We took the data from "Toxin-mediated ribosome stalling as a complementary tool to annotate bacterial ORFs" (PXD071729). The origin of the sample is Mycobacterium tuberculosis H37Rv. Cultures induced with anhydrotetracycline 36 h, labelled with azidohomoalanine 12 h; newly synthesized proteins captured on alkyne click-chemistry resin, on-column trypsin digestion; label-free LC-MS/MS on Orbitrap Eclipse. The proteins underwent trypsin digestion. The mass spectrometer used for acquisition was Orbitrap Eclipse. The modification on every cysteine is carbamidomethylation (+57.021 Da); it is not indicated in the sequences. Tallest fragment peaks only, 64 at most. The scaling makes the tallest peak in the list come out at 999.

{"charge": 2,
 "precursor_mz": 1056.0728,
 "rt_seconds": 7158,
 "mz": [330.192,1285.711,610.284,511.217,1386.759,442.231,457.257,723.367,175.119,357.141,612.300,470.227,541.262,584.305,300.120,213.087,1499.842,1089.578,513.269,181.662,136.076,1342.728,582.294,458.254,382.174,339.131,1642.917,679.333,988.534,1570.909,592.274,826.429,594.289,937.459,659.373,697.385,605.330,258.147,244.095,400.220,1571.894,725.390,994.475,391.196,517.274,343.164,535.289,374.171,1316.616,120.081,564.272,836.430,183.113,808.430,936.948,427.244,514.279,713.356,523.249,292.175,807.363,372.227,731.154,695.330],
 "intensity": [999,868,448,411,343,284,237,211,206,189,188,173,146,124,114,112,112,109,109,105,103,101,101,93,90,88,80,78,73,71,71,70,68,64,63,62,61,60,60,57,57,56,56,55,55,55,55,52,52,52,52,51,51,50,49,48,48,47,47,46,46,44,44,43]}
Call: PDSGIAALTPVTGLNVTLTDR [almost certain]
Formula: C91H155N25O32
Share of listed intensity explained: 47%
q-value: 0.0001
From protein: Probable enoyl-CoA hydratase EchA11 (Enoyl hydrase) (Unsaturated acyl-CoA hydratase) (Crotonase) (echA11, O06541)
Protein positions: 2-22
Taxon: Mycobacterium tuberculosis
Observed mass: 2110.131 Da
Residues the ladder does not order: P1-D2, P10-V11, G13-V16, T17-L18, T19-D20
Interpreted peaks: 175.119 (y1+), 391.196 (y3+), 605.330 (y5+), 988.534 (y9+), 1089.578 (y10+), 1285.711 (y12+), 1386.759 (y13+), 1499.842 (y14+), 213.087 (b2+), 300.120 (b3+), 357.141 (b4+), 470.227 (b5+), 541.262 (b6+), 612.300 (b7+), 725.390 (b8+), 826.429 (b9+), 374.171 (y3-NH3+), 339.131 (b4-H2O+), 523.249 (b6-H2O+), 594.289 (b7-H2O+), 808.430 (b9-H2O+), 442.231 (a5+), 513.269 (a6+), 584.305 (a7+), 697.385 (a8+), 258.147 (SGI internal)